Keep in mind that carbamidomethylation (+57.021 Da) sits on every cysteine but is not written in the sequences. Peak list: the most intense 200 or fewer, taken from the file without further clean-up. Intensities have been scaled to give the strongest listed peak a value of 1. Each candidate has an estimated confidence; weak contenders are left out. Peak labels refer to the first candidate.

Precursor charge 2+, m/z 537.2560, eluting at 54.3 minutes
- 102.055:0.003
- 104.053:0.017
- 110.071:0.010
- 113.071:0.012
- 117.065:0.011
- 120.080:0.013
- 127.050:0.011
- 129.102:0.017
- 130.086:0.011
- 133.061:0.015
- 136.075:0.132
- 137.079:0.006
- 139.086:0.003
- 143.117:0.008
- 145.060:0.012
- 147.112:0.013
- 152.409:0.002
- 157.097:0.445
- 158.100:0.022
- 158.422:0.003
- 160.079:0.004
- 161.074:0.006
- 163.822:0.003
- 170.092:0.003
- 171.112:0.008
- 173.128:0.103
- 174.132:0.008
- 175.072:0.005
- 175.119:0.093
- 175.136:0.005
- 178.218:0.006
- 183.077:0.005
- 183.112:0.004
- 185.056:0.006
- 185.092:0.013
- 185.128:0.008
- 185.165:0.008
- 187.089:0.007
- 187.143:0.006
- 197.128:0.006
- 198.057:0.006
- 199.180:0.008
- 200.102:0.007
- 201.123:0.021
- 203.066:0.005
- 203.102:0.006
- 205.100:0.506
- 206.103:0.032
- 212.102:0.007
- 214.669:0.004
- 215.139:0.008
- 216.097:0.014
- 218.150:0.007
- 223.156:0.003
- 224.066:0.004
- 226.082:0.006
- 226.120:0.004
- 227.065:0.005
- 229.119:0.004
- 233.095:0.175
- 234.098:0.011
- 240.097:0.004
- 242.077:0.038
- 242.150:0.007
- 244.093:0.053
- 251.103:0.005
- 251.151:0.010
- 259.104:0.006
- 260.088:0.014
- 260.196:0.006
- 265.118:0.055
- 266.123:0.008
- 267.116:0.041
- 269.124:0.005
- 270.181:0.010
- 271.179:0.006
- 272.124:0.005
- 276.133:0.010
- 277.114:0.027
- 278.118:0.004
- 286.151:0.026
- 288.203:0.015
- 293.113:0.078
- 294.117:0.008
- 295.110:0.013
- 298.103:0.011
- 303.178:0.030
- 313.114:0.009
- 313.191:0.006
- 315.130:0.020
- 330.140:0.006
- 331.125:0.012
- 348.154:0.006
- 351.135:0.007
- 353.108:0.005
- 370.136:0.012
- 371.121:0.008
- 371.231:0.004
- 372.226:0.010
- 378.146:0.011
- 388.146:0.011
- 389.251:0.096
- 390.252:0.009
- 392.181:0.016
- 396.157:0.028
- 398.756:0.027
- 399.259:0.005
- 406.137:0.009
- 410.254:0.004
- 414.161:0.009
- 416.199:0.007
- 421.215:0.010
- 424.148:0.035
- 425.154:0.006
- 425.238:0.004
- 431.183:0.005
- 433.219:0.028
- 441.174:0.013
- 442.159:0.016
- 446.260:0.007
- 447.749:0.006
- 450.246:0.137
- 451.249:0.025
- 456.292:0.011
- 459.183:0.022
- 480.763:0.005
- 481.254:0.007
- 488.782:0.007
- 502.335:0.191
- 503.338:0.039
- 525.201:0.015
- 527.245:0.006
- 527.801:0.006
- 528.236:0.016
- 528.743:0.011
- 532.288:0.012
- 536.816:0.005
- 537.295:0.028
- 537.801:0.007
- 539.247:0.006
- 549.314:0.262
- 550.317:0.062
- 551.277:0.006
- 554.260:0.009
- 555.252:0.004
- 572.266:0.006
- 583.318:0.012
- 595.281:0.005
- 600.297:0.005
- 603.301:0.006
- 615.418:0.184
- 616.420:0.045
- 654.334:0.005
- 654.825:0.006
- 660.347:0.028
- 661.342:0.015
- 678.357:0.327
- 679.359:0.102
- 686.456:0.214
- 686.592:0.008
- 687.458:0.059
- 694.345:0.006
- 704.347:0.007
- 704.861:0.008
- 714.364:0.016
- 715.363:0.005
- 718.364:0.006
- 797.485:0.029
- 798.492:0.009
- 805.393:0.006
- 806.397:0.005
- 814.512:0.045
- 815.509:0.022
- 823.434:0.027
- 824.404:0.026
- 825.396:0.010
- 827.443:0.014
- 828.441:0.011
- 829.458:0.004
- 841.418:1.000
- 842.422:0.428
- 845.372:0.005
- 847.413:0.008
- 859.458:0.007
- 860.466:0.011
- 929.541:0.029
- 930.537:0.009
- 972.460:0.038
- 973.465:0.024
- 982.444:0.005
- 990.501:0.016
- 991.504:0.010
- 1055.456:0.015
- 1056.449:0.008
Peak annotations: 175.119 = y1 | 303.178 = y2 | 450.246 = y3 | 549.314 = y4 | 678.357 = y5 | 841.418 = y6 | 421.215 = y6++ | 972.460 = y7 | 233.095 = b2 | 396.157 = b3 | 525.201 = b4 | 286.151 = y2-NH3 | 433.219 = y3-NH3 | 532.288 = y4-NH3 | 660.347 = y5-H2O | 378.146 = b3-H2O | 205.100 = a2 | 201.123 = internal-EV-CO | 229.119 = internal-EV | 265.118 = internal-YE-CO | 267.116 = internal-MY-CO | 276.133 = internal-FQ | 293.113 = internal-YE | 295.110 = internal-MY | 392.181 = internal-YEV | 539.247 = internal-YEVF | 102.055 = immonium E | 104.053 = immonium M | 120.080 = immonium F | 136.075 = immonium Y | 137.079 = immonium Y isotope | 206.103 = a2 isotope | 234.098 = b2 isotope | 266.123 = internal-YE-CO isotope | 294.117 = internal-YE isotope | 451.249 = y3 isotope | 550.317 = y4 isotope | 679.359 = y5 isotope | 842.422 = y6 isotope | 973.465 = y7 isotope
Top hit: TMYEVFQR, 99%
Modifications: none; Backbone bonds with an ion: 7 of 7; Protein's organism: Homo sapiens; Measured neutral mass: 1072.497 Da; Residues the ladder does not order: none

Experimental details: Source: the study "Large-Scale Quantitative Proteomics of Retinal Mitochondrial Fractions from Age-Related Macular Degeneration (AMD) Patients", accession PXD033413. The sample is from Homo sapiens. Sample conditions: material: retinal pigment epithelium, organelle-enriched fraction; clinical group: no AMD (Minnesota Grading System stage 1). Peptides were produced with trypsin as the protease. Instrument = Orbitrap Fusion Lumos.